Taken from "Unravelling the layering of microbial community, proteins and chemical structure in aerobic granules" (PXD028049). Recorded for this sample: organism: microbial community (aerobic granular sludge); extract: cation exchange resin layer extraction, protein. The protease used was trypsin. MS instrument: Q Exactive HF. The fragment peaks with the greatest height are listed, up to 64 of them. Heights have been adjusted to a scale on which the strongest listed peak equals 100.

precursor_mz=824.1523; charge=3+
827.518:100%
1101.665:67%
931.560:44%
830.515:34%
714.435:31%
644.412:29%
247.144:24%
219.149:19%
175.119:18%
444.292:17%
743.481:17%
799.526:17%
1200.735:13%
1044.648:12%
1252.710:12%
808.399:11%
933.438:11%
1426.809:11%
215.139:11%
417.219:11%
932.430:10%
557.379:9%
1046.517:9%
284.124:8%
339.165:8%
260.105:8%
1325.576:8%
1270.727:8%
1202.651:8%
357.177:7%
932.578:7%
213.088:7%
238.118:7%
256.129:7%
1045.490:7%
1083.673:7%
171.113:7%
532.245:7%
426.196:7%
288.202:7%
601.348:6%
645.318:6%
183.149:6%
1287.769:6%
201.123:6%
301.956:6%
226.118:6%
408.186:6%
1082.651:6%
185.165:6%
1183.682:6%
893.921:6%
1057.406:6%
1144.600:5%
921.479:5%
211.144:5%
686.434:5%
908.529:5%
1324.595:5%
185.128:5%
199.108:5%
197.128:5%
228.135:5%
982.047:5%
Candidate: SRIIMLIPTGTSVGLTSVSLGVIR
Confidence: 0.99
Modifications: none
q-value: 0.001
Observed mass: 2469.435 Da
Order not shown by the fragments: S1-M5, P8-G10, G21-V22
Fragment assignments: 175.119 (y(1)+), 288.202 (y(2)+), 444.292 (y(4)+), 557.379 (y(5)+), 644.412 (y(6)+), 743.481 (y(7)+), 830.515 (y(8)+), 931.560 (y(9)+), 1044.648 (y(10)+), 1101.665 (y(11)+), 1200.735 (y(12)+), 1287.769 (y(13)+), 601.348 (b(5)+), 714.435 (b(6)+), 827.518 (b(7)+), 1082.651 (b(10)+), 1183.682 (b(11)+), 1270.727 (b(12)+), 1426.809 (b(14)+), 1252.710 (b(12)-H2O+), 799.526 (a(7)+), 171.113 (int(GL)), 183.149 (int(IP-CO)), 197.128 (int(LT-H2O)), 199.108 (int(PT)), 201.123 (int(SL)), 211.144 (int(IP)), 215.139 (int(LT)), 238.118 (int(PTG-H2O)), 256.129 (int(PTG)), 357.177 (int(PTGT))